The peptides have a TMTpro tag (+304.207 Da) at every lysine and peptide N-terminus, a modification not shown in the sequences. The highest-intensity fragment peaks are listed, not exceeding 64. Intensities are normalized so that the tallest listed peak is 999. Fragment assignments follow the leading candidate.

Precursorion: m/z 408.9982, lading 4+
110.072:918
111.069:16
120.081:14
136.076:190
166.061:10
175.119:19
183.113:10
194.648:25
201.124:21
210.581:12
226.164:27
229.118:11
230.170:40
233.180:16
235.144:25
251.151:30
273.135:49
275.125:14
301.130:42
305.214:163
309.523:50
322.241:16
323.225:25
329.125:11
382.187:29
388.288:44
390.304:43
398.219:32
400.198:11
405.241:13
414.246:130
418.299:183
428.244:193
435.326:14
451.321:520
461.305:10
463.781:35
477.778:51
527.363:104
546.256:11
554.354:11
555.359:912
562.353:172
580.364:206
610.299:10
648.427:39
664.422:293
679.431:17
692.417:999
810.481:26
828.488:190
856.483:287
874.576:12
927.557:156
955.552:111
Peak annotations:
- 110.072: immonium H
- 136.076: immonium Y
- 201.124: internal VE-28
- 226.164: y1^2
- 229.118: internal VE
- 273.135: internal HY-28
- 275.125: internal HH
- 301.130: internal HY
- 305.214: whole tag
- 390.304: a1
- 400.198: internal HYV
- 418.299: b1
- 428.244: b4^2
- 451.321: y1
- 477.778: b5^2
- 527.363: a2
- 555.359: b2
- 562.353: y2-18
- 580.364: y2
- 664.422: a3
- 679.431: y3
- 692.417: b3
Candidate: IHHYVVEK 99%
Molecular formula: C64[13C]14H123N15[15N]4O18 | Calculated monoisotopic mass: 1631.9645 Da | Error: -0.5 ppm | Matched intensity: 78% | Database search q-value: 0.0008 | Protein match: Titin (TTN, Q8WZ42) | Organism: Homo sapiens | Measured neutral mass: 1631.964 Da | Residues the ladder does not order: none

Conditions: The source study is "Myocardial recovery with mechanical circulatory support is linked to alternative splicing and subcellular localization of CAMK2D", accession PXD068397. Species of origin: Homo sapiens. The peptides result from digestion with trypsin. Data acquired on Q Exactive HF-X. Note that fragments of known charge are reported as if singly charged.